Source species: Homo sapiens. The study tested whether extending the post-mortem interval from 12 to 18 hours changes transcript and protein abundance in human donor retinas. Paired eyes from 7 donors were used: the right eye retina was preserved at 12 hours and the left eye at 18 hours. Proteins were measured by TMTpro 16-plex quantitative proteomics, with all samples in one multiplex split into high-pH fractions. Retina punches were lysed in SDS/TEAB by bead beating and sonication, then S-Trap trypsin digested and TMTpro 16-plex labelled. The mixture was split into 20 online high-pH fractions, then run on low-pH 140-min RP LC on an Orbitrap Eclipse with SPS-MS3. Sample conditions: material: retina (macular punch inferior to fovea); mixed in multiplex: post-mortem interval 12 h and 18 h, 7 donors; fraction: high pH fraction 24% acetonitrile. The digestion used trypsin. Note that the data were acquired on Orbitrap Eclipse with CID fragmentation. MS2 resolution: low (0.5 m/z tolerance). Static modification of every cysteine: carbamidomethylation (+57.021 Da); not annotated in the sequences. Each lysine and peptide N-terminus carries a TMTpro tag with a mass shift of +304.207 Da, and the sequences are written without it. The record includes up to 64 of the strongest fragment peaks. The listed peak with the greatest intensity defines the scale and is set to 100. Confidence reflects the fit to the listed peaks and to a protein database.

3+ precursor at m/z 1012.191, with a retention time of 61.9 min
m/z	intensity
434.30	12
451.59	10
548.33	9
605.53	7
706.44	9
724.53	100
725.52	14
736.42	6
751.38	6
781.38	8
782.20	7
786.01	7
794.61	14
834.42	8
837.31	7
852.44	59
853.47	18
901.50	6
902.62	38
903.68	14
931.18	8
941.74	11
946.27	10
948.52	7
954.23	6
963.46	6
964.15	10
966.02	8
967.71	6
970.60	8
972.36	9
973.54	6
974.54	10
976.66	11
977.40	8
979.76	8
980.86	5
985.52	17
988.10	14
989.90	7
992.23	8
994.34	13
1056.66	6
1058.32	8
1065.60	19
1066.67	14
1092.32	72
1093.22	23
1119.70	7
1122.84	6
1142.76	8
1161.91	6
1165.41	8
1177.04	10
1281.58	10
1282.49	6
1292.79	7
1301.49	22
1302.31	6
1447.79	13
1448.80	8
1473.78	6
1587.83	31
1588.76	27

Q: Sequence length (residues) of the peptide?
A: Number of residues: 24.

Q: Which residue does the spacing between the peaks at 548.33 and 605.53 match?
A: The gap amounts to 57.20; the matching residue is glycine (G) at residue mass 57.02.

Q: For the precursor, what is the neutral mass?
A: From (m/z − 1.00728) × 3 we get 3033.551 Da.

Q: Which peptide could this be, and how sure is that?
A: EPGYTPPGAGNQNPPGMYPVTGPK
Confidence: high, 99%

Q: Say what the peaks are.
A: 548.33 (y2); 605.53 (y3); 706.44 (y4); 902.62 (y6); 1065.60 (y7); 1447.79 (y11); 724.53 (y11²⁺); 781.38 (y12²⁺); 931.18 (y15²⁺); 1092.32 (y19²⁺); 1142.76 (y20²⁺); 1301.49 (y23²⁺); 434.30 (b1); 751.38 (b4); 852.44 (b5); 1473.78 (b12); 1587.83 (b13); 794.61 (b13²⁺); 985.52 (b17²⁺); 976.66 (b17-H2O²⁺); 853.47 (b5+i); 903.68 (y6+i); 1066.67 (y7+i); 1448.80 (y11+i); 1588.76 (b13+i)